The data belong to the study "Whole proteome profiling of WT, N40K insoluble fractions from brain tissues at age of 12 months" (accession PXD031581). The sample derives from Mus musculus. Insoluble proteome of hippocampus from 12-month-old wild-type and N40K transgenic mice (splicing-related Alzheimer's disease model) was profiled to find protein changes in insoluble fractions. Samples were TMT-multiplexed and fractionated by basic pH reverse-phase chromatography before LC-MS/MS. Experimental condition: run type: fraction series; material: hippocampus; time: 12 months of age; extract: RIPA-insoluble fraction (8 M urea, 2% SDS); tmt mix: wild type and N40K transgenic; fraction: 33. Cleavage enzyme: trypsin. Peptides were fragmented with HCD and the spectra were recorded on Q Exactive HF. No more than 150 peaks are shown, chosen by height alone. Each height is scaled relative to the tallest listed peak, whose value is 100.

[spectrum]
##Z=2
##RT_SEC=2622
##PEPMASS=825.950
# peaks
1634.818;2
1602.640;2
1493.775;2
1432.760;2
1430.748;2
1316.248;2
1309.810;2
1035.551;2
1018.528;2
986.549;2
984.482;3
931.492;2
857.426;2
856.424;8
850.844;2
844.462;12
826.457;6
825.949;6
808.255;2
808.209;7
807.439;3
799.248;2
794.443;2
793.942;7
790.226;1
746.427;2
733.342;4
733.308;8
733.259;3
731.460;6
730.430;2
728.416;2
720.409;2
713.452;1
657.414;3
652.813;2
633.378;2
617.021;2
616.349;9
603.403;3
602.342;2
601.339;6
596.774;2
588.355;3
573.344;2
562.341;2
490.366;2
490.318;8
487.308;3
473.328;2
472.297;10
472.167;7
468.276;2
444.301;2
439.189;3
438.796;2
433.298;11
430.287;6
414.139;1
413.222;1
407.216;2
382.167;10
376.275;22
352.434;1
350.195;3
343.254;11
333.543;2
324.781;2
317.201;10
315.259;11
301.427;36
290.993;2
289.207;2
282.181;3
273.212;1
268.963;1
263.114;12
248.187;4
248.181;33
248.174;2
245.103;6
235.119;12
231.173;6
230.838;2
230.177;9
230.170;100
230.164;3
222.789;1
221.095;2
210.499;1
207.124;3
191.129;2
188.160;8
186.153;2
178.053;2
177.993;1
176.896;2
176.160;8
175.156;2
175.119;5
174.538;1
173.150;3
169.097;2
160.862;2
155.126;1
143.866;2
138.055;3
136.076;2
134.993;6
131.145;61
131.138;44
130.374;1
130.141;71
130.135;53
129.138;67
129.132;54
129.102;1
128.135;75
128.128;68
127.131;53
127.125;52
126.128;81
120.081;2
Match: (tmt)-SLGELDSSAEGK(tmt) [high]
Formula: C64[13C]8H121N15[15N]2O26
Backbone bonds with an ion: 10 of 11
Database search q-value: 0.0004
Protein: Microtubule cross-linking factor 1 (Mtcl1, Q3UHU5)
Precursor neutral mass: 1649.885 Da
Order not shown by the fragments: L5-D6
Annotation:
tag reporter	126.128
tag reporter	127.125
tag reporter	127.131
tag reporter	128.128
tag reporter	128.135
tag reporter	129.132
tag reporter	129.138
tag reporter	130.135
tag reporter	130.141
tag reporter	131.138
tag reporter	131.145
whole tag	230.170
whole tag isotope	231.173
a(1)	289.207
b(1)	317.201
y(1)	376.275
b(2)	430.287
y(2)	433.298
b(3)	487.308
y(3)	562.341
a(4)	588.355
b(4)	616.349
y(4)	633.378
y(5)	720.409
y(6)	807.439
parent++	825.949
parent++ isotope	826.457
b(6)	844.462
b(7)	931.492
b(8)	1018.528
y(8)	1035.551